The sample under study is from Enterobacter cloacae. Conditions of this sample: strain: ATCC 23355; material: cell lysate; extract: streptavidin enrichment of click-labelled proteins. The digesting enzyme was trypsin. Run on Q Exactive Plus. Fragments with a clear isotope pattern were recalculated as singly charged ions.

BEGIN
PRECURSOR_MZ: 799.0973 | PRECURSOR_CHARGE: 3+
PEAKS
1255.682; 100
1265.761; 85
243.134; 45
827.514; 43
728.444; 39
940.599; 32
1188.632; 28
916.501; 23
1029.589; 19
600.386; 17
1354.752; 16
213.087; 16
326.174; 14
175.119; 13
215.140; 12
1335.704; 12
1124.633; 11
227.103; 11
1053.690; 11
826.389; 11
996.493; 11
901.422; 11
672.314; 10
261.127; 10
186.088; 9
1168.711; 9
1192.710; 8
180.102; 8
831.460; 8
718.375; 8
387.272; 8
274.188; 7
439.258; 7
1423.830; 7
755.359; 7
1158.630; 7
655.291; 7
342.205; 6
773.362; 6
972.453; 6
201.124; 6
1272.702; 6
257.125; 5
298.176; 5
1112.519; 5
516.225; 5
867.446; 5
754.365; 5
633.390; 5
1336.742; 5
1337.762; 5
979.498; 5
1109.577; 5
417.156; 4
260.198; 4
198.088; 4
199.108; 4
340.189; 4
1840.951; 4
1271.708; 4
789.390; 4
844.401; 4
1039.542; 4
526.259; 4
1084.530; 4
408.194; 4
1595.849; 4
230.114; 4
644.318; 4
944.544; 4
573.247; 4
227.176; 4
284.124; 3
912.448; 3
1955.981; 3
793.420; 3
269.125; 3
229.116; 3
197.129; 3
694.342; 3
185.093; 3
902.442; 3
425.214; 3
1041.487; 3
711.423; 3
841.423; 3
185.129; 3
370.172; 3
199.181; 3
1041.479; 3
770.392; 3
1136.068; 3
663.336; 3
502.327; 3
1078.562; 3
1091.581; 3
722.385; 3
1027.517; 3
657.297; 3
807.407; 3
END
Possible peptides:
1. NAAC(+57.02)VGVTAGASAPDILVQNVIVR - confident
Chemical formula: C102H175N31O33S; Calculated mass: 2394.2689 Da; Mass error: +0.5 ppm; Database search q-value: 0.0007; Taxon: Enterobacter cloacae; Precursor neutral mass: 2394.270 Da; Residues the ladder does not order: N1-A2, S12-A13, N20-V21
Ions assigned:
- 175.119: y1
- 185.093: int. PD-CO
- 186.088: b2
- 199.181: int. IL-CO
- 201.124: int. VT
- 213.087: int. PD
- 227.176: int. IL
- 230.114: int. TAG
- 257.125: b3
- 274.188: y2
- 284.124: int. APD
- 326.174: int. PDI
- 342.205: int. DIL
- 387.272: y3
- 417.156: b4
- 439.258: int. PDIL
- 516.225: b5
- 573.247: b6
- 600.386: y5
- 633.390: y11++
- 644.318: a7
- 655.291: b7-NH3
- 672.314: b7
- 711.423: y6-NH3
- 728.444: y6
- 755.359: b8-H2O
- 773.362: b8
- 793.420: prec-NH3+++
- 826.389: b9-H2O
- 827.514: y7
- 844.401: b9
- 901.422: b10
- 940.599: y8
- 972.453: b11
- 1041.479: b12-H2O
- 1053.690: y9
- 1112.519: b13-H2O
- 1168.711: y10
- 1265.761: y11
- 1423.830: y13